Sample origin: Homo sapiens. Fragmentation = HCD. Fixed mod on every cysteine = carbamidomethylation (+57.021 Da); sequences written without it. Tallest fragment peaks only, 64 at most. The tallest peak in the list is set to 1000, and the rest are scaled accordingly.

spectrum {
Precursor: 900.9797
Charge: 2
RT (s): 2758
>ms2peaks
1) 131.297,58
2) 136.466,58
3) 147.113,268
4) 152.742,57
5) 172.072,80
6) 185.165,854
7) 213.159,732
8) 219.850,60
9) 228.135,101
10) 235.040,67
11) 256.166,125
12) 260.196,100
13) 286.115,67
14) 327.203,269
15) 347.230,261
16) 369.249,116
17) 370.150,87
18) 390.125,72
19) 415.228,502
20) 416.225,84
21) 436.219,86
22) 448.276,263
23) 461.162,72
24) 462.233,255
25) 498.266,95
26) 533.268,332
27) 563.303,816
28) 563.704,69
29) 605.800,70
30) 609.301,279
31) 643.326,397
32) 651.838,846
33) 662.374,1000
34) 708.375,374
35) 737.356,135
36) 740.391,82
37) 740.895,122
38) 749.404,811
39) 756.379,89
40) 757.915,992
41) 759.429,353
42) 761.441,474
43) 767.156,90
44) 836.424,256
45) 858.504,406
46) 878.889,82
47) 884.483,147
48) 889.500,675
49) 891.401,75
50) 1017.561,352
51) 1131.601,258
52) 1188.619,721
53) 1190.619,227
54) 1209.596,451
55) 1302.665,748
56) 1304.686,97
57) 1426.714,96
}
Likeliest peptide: (carb)-SRVLNGNQQVVDTSLK
ID confidence: 0.99
Modified residues: carbamylation on the N-terminus | Molecular formula: C74H129N25O27 | Cleavages seen: 14 of 15 | Order not fixed by the main ion series: S1-R2
Explained peaks: y1 (147.113), int. NG (172.072), int. VL-CO (185.165), int. VL (213.159), int. LN (228.135), y2 (260.196), int. NGN (286.115), int. VLN (327.203), y3 (347.230), y4 (448.276), y5 (563.303), y12-NH3 2+ (643.326), y12 2+ (651.838), y6 (662.374), y13 2+ (708.375), y14-NH3 2+ (749.404), y14 2+ (757.915), y7 (761.441), y8 (889.500), y9 (1017.561), y10 (1131.601), y11 (1188.619), y12 (1302.665)